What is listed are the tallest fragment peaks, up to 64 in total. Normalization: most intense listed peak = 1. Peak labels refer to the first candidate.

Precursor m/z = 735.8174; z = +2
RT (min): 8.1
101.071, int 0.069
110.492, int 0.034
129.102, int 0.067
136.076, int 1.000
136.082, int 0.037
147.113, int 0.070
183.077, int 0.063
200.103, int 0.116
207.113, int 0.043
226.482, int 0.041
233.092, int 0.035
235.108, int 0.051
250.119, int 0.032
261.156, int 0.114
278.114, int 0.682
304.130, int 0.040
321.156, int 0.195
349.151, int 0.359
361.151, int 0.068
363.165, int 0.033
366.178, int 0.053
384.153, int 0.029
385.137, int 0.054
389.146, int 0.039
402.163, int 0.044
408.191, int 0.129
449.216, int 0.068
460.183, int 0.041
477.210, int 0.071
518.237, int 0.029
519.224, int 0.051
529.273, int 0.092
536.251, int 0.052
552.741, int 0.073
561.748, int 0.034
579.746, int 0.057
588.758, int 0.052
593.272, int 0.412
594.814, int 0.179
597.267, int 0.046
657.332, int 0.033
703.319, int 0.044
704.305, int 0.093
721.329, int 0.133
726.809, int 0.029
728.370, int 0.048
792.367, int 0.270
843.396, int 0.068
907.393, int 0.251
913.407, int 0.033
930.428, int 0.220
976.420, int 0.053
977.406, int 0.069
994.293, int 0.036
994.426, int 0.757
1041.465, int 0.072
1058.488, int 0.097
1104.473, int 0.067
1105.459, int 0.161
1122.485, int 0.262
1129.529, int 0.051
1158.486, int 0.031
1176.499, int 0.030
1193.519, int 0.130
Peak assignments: 147.113 = y1 +K; 261.156 = y2 +N; 408.191 = y3 +M[+15.9949]; 536.251 = y4 +Q; 593.272 = y5 +G; 721.329 = y6 +Q; 792.367 = y7 +A; 907.393 = y8 +D; 994.426 = y9 +S; 1122.485 = y10 +Q; 561.748 = y10(2+); 1193.519 = y11 +A; 597.267 = y11(2+); 278.114 = b3 +GGY; 349.151 = b4 +A; 477.210 = b5 +Q; 129.102 = y1-H2O; 518.237 = y4-H2O; 519.224 = y4-NH3; 529.273 = y5-CH4SO; 657.332 = y6-CH4SO; 704.305 = y6-NH3; 728.370 = y7-CH4SO; 843.396 = y8-CH4SO; 930.428 = y9-CH4SO; 976.420 = y9-H2O; 977.406 = y9-NH3; 1058.488 = y10-CH4SO; 1104.473 = y10-H2O; 1105.459 = y10-NH3; 552.741 = y10-H2O(2+); 1129.529 = y11-CH4SO; 1176.499 = y11-NH3; 460.183 = b5-NH3; 250.119 = a3; 321.156 = a4; 449.216 = a5; 726.809 = precursor-H2O(2+); 200.103 = int(AQ); 207.113 = int(YA-CO); 235.108 = int(YA); 363.165 = int(YAQ); 402.163 = int(AQSD); 101.071 = imm. Q; 136.076 = imm. Y
Interpretation: GGYAQSDAQGQM[+15.9949]NK 0.99
Modified residues: oxidation on M12
Formula: C58H91N19O24S
Calculated mass: 1469.6205 Da
Share of listed intensity explained: 87%
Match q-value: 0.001
Precursor neutral mass: 1469.620 Da
Order not fixed by the main ion series: G1-Y3

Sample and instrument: Protein cleavage by trypsin. MS instrument: Orbitrap Exploris 480 | fragmentation: HCD.